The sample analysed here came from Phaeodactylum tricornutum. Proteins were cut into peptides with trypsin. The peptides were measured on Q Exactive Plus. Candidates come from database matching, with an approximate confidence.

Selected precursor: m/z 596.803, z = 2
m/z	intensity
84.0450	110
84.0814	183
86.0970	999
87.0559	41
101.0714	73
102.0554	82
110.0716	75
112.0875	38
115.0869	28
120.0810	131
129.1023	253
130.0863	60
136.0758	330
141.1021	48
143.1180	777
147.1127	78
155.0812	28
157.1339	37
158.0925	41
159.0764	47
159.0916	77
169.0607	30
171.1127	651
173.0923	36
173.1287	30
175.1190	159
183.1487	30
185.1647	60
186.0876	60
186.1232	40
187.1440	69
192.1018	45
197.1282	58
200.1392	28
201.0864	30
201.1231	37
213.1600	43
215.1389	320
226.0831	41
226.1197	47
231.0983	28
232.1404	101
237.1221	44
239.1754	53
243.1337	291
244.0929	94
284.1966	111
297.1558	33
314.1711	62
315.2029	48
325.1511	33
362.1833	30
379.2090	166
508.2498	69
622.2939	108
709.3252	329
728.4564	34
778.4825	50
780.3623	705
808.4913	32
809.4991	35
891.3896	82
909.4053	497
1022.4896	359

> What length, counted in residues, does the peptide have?
11 residues long.

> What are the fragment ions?
84.0450 Imm-E-H2O | 86.0970 Imm-L/I | 87.0559 Imm-N | 102.0554 Imm-E | 112.0875 Imm-R-NH3 | 120.0810 Imm-F | 143.1180 a2 | 158.0925 y1-NH3 | 159.0764 internal-AS | 171.1127 b2 | 173.0923 internal-EA-CO | 175.1190 y1 | 185.1647 internal-VL-CO | 201.0864 internal-EA | 213.1600 internal-VL | 215.1389 internal-LE-CO | 226.0831 internal-NE-H2O | 232.1404 y2 | 243.1337 internal-LE | 244.0929 internal-NE | 284.1966 b3 | 314.1711 internal-LEA | 362.1833 y3-NH3 | 379.2090 y3 | 508.2498 y4 | 622.2939 y5 | 709.3252 y6 | 780.3623 y7 | 891.3896 y8-H2O | 909.4053 y8 | 1022.4896 y9

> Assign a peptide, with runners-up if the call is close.
1) AVLEASNEFGR | 99%

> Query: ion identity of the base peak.
Peak at m/z 86.0970, assigned Imm-L/I: the immonium ion of leucine or isoleucine.